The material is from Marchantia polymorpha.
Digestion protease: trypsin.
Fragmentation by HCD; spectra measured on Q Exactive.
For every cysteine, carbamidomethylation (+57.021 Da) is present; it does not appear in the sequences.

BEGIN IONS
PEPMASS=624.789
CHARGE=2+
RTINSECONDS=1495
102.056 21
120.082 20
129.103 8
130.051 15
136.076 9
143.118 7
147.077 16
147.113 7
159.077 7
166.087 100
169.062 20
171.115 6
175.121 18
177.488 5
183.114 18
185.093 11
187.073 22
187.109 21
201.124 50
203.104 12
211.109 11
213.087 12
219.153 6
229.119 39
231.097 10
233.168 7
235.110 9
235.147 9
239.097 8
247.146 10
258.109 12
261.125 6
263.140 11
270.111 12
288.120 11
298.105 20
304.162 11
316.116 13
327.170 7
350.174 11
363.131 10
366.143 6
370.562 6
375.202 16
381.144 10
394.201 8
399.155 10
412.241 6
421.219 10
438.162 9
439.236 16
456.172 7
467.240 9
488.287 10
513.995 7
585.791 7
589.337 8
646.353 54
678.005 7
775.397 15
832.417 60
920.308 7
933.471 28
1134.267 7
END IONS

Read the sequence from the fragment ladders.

With a charge of 2+, the precursor at m/z 624.789 amounts to 1247.563 Da as a neutral molecule.

y fragments, read from the C-terminus, starting with one water and one proton (19.018):
y1 175.121: +156.103 = R
y2 304.162: +129.041 = E
y3 375.202: +71.040 = A
y4 488.287: +113.085 = L/I
y5 589.337: +101.050 = T
y6 646.353: +57.016 = G
y7 775.397: +129.044 = E
y8 832.417: +57.020 = G
y9 933.471: +101.054 = T
From the last y ion to the whole peptide (MH+): 315.10 = unidentified residues

The b-ion series, read from the N-terminus, with a start of 1.007 (one proton):
b(n) 187.073: +186.066 = perhaps W, or A + D, or E + G (order unknown)
b(n) 316.116: +129.043 = E

So far the sequence reads [186.066 Da]ETGEGTLAER, with masses in place of the unread parts. Read L as L or I.

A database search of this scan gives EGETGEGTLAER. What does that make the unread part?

186.066 Da is EG, whose residues add up to 186.064.
The peptide's calculated mass is 1247.563 Da.

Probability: 99%
Peak assignments: [(102.056, "a1"), (159.077, "a2"), (169.062, "b2-H2O"), (175.121, "y1"), (187.073, "b2"), (288.120, "a3"), (298.105, "b3-H2O"), (304.162, "y2"), (316.116, "b3"), (375.202, "y3"), (399.155, "b4-H2O"), (456.172, "b5-H2O"), (467.240, "y9++"), (488.287, "y4"), (589.337, "y5"), (646.353, "y6"), (775.397, "y7"), (832.417, "y8"), (933.471, "y9")]